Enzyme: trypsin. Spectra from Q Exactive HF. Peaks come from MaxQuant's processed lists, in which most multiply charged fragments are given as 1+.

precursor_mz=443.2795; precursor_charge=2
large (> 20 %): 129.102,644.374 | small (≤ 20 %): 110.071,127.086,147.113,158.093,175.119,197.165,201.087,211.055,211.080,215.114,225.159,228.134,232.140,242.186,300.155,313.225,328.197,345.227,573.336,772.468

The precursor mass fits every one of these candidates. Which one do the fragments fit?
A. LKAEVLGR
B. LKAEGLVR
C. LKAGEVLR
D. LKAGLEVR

Option A: LKAEVLGR. Matched b and y fragment ions: 8 for A, 6 for B, 6 for C and 6 for D.

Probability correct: 99%
Explained peaks: y6 644.374, y5 573.336, y1 175.119, b2 242.186, internal-AEV 300.155, y1-NH3 158.093, y3-NH3 328.197, y7 772.468, b2-NH3 225.159, y3 345.227, y2 232.140, y2-NH3 215.114, b3 313.225